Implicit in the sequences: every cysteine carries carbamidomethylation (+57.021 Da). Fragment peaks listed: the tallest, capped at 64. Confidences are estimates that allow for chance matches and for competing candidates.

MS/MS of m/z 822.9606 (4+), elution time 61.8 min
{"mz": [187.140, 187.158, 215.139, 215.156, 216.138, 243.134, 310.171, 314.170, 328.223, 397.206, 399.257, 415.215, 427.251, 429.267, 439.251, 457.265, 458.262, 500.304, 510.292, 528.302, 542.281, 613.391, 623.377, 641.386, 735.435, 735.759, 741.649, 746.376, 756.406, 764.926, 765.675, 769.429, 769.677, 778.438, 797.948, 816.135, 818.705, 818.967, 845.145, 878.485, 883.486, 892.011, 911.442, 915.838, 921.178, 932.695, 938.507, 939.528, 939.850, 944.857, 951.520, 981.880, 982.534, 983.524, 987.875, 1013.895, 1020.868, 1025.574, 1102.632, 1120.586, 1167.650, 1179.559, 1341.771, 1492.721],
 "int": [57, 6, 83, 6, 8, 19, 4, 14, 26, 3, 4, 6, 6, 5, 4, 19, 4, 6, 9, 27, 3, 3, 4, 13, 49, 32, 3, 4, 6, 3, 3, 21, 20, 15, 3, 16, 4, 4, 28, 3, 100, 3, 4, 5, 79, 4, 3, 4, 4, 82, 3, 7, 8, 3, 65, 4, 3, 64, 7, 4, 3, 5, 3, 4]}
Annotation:
m/z 310.171: y2 +YK
m/z 892.011: y15^2+
m/z 1102.632: y19^2+
m/z 778.438: y20^3+ +E
m/z 816.135: y21^3+ +I
m/z 845.145: y22^3+ +S
m/z 883.486: y23^3+ +D
m/z 921.178: y24^3+ +I
m/z 944.857: y25^3+ +A
m/z 987.875: y26^3+ +E
m/z 1025.574: y27^3+ +L
m/z 769.429: y27^4+
m/z 215.139: b2 +TL
m/z 328.223: b3 +L
m/z 457.265: b4 +E
m/z 528.302: b5 +A
m/z 641.386: b6 +I
m/z 756.406: b7 +D
m/z 439.251: b4-H2O
m/z 510.292: b5-H2O
m/z 623.377: b6-H2O
m/z 429.267: a4
m/z 613.391: a6
m/z 818.705: parent-NH3^4+
m/z 243.134: int. LE
m/z 314.170: int. LEA
m/z 769.677: y27^4+ iso1
Possible peptides:
* TLLEAIDSIEPPARPTDKPLRLPLQDVYK | 90%
Mods: none
Chemical formula: C149H246N38O45
Theoretical neutral mass: 3287.8129 Da
Precursor error: +0.1 ppm
Explained intensity: 72%
Backbone bonds with an ion: 11 of 28
Precursor neutral mass: 3287.813 Da
Residues the ladder does not order: T1-L2, P11-R14, P15-V27, Y28-K29

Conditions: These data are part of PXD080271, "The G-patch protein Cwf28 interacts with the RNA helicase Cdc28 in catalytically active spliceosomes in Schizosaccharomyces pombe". Derived from Schizosaccharomyces pombe. The study asks which proteins associate with the essential fission yeast G-patch protein Cwf28, to place it within the spliceosome. Native Cwf28-containing complexes were isolated by tandem affinity purification from a TAP-tagged strain and identified by LC-MS/MS. Two biological replicates were each measured in technical duplicate, with no control pulldown. The protein sample was treated with trypsin for digestion. The measurements used LTQ Orbitrap Elite as the mass spectrometer and HCD for fragmentation.